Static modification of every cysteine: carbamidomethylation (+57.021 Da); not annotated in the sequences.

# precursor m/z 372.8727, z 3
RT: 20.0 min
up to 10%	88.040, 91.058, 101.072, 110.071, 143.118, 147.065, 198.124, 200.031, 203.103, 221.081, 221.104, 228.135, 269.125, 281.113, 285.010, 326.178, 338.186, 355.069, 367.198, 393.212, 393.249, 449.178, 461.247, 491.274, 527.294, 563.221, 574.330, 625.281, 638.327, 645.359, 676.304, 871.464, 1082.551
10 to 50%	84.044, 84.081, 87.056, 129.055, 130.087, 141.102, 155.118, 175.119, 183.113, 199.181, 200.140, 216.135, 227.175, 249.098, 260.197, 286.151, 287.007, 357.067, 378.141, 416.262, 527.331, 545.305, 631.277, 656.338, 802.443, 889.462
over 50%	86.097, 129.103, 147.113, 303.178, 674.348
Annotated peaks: {"175.119": "y1", "303.178": "y2", "416.262": "y3", "545.305": "y4", "674.348": "y5", "802.443": "y6", "228.135": "b2", "286.151": "y2-NH3", "527.294": "y4-H2O", "656.338": "y5-H2O", "393.212": "y6-NH3(2+)", "871.464": "y7-H2O", "87.056": "a1", "200.140": "a2", "367.198": "p-NH3(3+)", "198.124": "internal SK-H2O", "216.135": "internal SK", "84.044": "imm E-H2O", "84.081": "imm K-NH3", "86.097": "imm L/I", "101.072": "imm Q"}
Likeliest peptide: NLSKEEIQR - 99%
Mods: none
Monoisotopic mass: 1115.5935 Da
Precursor error: +2.5 ppm
Intensity explained: 48%
Neutral mass: 1115.596 Da
Residues the ladder does not order: N1-L2

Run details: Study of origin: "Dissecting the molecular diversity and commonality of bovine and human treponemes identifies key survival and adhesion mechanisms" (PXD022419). Recorded for this sample: organism: Treponema phagedenis; material: cell pellet. The peptides come from proteins digested with trypsin. Acquisition instrument: Q Exactive.